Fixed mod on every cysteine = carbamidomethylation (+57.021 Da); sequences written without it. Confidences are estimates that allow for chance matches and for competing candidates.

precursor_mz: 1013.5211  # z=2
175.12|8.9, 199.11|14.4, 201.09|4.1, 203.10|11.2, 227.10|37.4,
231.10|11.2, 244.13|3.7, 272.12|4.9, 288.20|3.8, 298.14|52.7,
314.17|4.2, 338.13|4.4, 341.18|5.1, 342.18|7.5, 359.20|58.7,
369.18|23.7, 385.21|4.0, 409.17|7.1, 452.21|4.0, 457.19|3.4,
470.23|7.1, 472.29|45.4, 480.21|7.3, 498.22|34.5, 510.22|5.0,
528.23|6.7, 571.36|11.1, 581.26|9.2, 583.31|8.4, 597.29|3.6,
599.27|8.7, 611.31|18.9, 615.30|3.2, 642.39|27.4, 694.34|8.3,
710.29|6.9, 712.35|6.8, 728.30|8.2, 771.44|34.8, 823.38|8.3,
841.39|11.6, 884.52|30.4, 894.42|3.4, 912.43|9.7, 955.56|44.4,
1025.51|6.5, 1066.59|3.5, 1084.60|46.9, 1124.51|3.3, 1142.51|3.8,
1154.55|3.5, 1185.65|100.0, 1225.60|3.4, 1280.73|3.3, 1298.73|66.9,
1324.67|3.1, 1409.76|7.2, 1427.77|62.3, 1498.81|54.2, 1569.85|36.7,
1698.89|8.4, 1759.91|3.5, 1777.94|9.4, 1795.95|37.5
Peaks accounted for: 1185.65 y11, 1298.73 y12, 1427.77 y13, 359.20 y3, 1498.81 y14, 298.14 internal PEA, 1084.60 y10, 472.29 y4, 955.56 y9, 1795.95 y17, 227.10 internal EP, 1569.85 y15, 771.44 y7, 498.22 internal PEAAE, 884.52 y8, 642.39 y6, 369.18 internal PEAA, 611.31 internal PEAAEL, 199.11 internal EP-CO, 841.39 b8, 231.10 b2, 203.10 a2, 571.36 y5, 1777.94 y17-H2O, 581.26 b6-H2O, 175.12 y1, 599.27 b6, 1698.89 y16, 823.38 b8-H2O, 342.18 y3-NH3, 1409.76 y13-H2O, 710.29 b7-H2O, 528.23 b5, 510.22 b5-H2O, 272.12 internal EAA, 314.17 internal AEL, 201.09 internal EA, 385.21 internal AAEL, 1142.51 b11, 1066.59 y10-H2O, 457.19 b4, 1124.51 b11-H2O, 1280.73 y12-H2O
Candidate: TEPEAAELTEAIEAVLPSR (99%)
Modified residues: none
Calculated monoisotopic mass: 2025.0266 Da
Explained intensity: 90%
Backbone bonds with an ion: 16 of 18
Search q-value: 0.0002

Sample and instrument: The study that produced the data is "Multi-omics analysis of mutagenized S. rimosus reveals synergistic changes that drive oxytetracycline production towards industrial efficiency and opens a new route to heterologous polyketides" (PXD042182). Sample species: Streptomyces rimosus subsp. rimosus. Recorded for this sample: material: cells. Protease: trypsin. Measurements were performed with Q Exactive HF as the instrument. Multiply charged fragments may be listed at their singly charged m/z, since the data were charge-deconvoluted.